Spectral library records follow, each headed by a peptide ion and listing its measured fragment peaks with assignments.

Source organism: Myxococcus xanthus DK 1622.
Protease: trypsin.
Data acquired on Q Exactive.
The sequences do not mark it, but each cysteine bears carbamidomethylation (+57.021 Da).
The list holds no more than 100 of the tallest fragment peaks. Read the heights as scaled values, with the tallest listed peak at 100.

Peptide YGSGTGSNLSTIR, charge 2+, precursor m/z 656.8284
91.05=2
101.07=2
104.05=4
110.07=25
113.07=4
115.09=4
119.05=2
129.10=11
131.08=6 <int. GT-CO>
131.12=2
136.08=100 <Y immonium>
141.07=6 <int. GT-H2O>
141.10=6
145.06=6 <int. GS>
147.11=4
148.08=5
159.08=9 <int. GT>
169.10=9
171.08=6
175.12=27 <y1>
184.07=2
193.10=13 <a2>
200.10=2
201.12=5 <int. LS>
209.14=24
217.14=10
219.08=4
221.09=37 <b2>
221.11=2
226.12=2
228.10=10 <int. SGT-H2O>
237.13=17
240.13=7
242.15=2
244.13=4
246.11=2 <int. SGT>
259.11=2
267.11=6
277.12=4
280.13=2 <a3>
285.12=11
287.17=2
288.20=6 <y2>
290.11=6 <b3-H2O>
303.13=4 <int. GSGT>
304.13=2
308.12=15 <b3>
319.14=2
341.14=2
347.14=4 <b4-H2O>
355.16=2
365.15=2 <b4>
389.25=9 <y3>
402.24=2
403.16=4
420.19=4
430.17=2
438.20=5 <a5>
443.26=2
448.18=7 <b5-H2O>
465.75=7 <y9-H2O++>
466.19=2 <b5>
476.28=25 <y4>
479.26=5
494.27=8 <y10-H2O++>
520.26=2
528.77=4
529.27=5
537.78=11 <y11-H2O++>
557.28=2
566.29=6 <y12-H2O++>
589.36=11 <y5>
628.34=19
638.82=5
639.35=3
645.37=2
647.34=2
647.83=8
703.41=15 <y6>
715.37=29
724.42=2
745.42=3
766.34=2
790.44=16 <y7>
830.45=2
846.41=25
847.46=51 <y8>
867.38=2
948.51=18 <y9>
1005.53=20 <y10>
1009.48=5
1058.52=4
1066.49=4
1067.47=4
1074.56=9 <y11-H2O>
1075.56=19
1092.56=18 <y11>
1149.58=16 <y12>
1153.53=2
1174.61=4
P(correct): 99%

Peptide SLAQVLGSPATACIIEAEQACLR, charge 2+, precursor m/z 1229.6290
169.10=3 <int. PA>
173.13=5 <a2>
175.12=11 <y1>
200.10=15 <int. AQ>
201.12=19 <b2>
211.14=4
227.70=2
228.13=3 <int. QV>
235.15=3
254.15=3 <b3-H2O>
263.14=16
272.16=7 <b3>
289.19=4
299.17=10 <int. AQV>
334.18=9
341.18=3 <int. PATA>
341.22=3 <int. QVL>
352.19=20
365.85=3
382.21=5 <b4-H2O>
400.22=23 <b4>
411.22=3
440.25=3
448.23=5 <y3>
454.27=3
464.25=4
471.30=5 <a5>
481.28=12 <b5-H2O>
482.26=10 <b5-NH3>
499.29=23 <b5>
506.29=2
519.27=4 <y4>
594.36=4 <b6-H2O>
612.37=10 <b6>
614.29=3 <int. PATACI>
647.33=11 <y5>
669.39=3 <b7>
711.41=3
738.41=3 <b8-H2O>
739.41=4 <b8-NH3>
756.43=11 <b8>
758.44=5
776.37=8 <y6>
847.41=11 <y7>
851.91=3 <y15++>
976.45=16 <y8>
977.44=4
1089.54=11 <y9>
1131.56=3
1203.62=4
1305.63=4
1362.66=17 <y11>
1433.70=16 <y12>
1434.69=10
1534.72=8 <y13>
1535.74=9 <y13 isotope>
1668.75=3
1669.32=3
1669.78=8
1702.83=100 <y15>
1724.90=3
1789.86=16 <y16>
1828.84=3
1830.81=3
1846.88=60 <y17>
1848.91=18
1959.98=27 <y18>
1960.95=25
2060.05=3
P(correct): 99%